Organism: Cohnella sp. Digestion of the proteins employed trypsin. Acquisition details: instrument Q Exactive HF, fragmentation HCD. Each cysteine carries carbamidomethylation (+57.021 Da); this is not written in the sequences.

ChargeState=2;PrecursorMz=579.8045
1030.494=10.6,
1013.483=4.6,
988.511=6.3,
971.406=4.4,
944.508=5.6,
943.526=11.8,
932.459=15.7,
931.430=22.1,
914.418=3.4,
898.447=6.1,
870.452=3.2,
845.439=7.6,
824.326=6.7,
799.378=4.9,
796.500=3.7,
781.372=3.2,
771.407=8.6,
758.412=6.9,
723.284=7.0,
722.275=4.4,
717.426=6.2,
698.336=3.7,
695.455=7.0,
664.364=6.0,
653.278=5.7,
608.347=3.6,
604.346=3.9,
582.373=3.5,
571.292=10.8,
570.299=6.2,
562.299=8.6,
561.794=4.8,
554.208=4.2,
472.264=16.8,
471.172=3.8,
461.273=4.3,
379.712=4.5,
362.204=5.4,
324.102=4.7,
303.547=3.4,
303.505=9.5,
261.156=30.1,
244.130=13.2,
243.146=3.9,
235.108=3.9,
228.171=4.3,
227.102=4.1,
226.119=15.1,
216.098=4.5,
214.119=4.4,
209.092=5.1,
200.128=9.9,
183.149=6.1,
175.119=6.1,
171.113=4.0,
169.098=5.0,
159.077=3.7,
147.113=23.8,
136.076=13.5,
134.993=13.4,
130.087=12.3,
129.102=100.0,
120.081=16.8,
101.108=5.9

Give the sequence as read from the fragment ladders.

The precursor's neutral mass is 1157.594 Da, given m/z 579.8045 and charge 2+.

y ladder, read from the C-terminal end, beginning with water plus a proton (19.018):
y1 147.113: +128.095 = K
y2 261.156: +114.043 = N
y4 461.273: +200.117 = tentatively L/I + S, or T + V, order unknown
y5 608.347: +147.074 = F
y6 771.407: +163.060 = Y
y7 931.430: +160.023 = C(+57.02)
y8 1030.494: +99.064 = V
Final y -> MH+: 128.11 = K

Beginning at a proton (1.007), read the b ions from the N-terminus:
b2 228.171: +227.164 = tentatively K + V, order unknown
b? 698.336: +470.165 = a gap (residues unknown)
b? 799.378: +101.042 = T
b? 898.447: +99.069 = V
What is left from the last b ion to MH+ less water: 242.14 = tentatively E + L/I, or K + N, order unknown

This spectrum was matched to KVCYFTVNK, which has a computed mass of 1157.590 Da.

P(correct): 99%
Interpreted peaks:
  101.108 a1
  120.081 imm(F)
  129.102 y1-H2O
  130.087 y1-NH3
  136.076 imm(Y)
  147.113 y1
  228.171 b2
  243.146 y2-H2O
  244.130 y2-NH3
  261.156 y2
  461.273 y4
  471.172 internal CYF
  571.292 precursor-NH3²⁺
  608.347 y5
  698.336 b5
  771.407 y6
  781.372 b6-H2O
  799.378 b6
  870.452 a7
  898.447 b7
  914.418 y7-NH3
  931.430 y7
  1013.483 y8-NH3
  1030.494 y8